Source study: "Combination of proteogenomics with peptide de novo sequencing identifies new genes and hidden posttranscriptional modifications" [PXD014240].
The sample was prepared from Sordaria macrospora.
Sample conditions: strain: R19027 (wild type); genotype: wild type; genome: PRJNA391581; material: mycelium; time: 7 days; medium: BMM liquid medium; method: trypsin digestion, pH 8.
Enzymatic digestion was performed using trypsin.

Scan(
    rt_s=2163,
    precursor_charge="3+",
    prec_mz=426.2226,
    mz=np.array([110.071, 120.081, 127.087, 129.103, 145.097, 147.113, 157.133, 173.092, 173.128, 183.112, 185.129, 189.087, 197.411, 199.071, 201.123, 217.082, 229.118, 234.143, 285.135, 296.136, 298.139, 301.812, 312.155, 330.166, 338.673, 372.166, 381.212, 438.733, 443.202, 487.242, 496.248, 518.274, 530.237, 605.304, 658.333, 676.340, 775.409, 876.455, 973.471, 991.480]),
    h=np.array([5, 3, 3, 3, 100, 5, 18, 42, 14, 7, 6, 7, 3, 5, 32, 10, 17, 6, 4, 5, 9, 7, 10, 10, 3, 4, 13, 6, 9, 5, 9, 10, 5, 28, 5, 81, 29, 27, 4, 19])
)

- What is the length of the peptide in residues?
  It contains 12 residues.

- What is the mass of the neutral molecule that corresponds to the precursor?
  The m/z less the proton mass (1.00728), all multiplied by 3, is 1275.646 Da.

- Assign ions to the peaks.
  147.113  y1 +K
234.143  y2 +S
381.212  y3 +F
518.274  y4 +H
605.304  y5 +S
676.340  y6 +A
338.673  y6++
775.409  y7 +V
876.455  y8 +T
438.733  y8++
991.480  y9 +D
496.248  y9++
173.092  b2 +TA
129.103  y1-H2O
658.333  y6-H2O
330.166  y6-NH3++
973.471  y9-H2O
487.242  y9-H2O++
145.097  a2
157.133  int. AL-CO
173.128  int. TV-CO
183.112  int. TV-H2O
185.129  int. AL
189.087  int. DT-CO
199.071  int. DT-H2O
201.123  int. TV
217.082  int. DT
229.118  int. LD
285.135  int. HF
296.136  int. ASH
372.166  int. SHF
443.202  int. ASHF
110.071  imm. H
120.081  imm. F

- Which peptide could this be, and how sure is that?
  TALDTVASHFSK, 99%

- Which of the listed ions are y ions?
  y1, y2, y3, y4, y5, y6, y7, y8 and y9.